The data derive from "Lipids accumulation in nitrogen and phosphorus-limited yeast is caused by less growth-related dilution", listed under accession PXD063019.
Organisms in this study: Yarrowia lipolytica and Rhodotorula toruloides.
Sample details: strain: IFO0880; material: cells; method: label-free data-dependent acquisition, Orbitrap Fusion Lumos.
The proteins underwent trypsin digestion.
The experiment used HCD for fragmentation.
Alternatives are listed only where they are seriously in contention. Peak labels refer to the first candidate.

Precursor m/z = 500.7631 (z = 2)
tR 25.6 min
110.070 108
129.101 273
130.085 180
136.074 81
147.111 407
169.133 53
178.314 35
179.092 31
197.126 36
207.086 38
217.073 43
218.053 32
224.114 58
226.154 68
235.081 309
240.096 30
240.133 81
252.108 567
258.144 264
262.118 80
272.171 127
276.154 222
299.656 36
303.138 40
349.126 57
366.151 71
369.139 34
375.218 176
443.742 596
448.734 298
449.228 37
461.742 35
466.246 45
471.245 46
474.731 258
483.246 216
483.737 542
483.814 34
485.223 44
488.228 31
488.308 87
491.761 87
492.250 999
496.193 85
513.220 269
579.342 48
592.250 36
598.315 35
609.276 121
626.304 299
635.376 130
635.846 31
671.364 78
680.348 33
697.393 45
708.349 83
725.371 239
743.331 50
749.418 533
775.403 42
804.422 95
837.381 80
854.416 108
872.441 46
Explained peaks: imm(H) (110.070), y1-H2O (129.101), y1-NH3 (130.085), y1 (147.111), a2 (224.114), b2-NH3 (235.081), b2 (252.108), y2-H2O (258.144), int NF (262.118), y2 (276.154), b3-NH3 (349.126), b3 (366.151), y3 (375.218), y7^2 (443.742), a4 (485.223), y4 (488.308), parent-H2O^2 (491.761), parent-NH3^2 (492.250), b4-NH3 (496.193), b4 (513.220), b5-NH3 (609.276), b5 (626.304), y5 (635.376), b6-NH3 (708.349), b6 (725.371), y6 (749.418), b7-NH3 (837.381), b7 (854.416)
Possible peptides:
#1 NHNFIVEK | secure
Modified residues: none
Chemical formula: C45H69N13O13
Calculated mass: 999.5138 Da
Share of listed intensity explained: 70%
Observed mass: 999.512 Da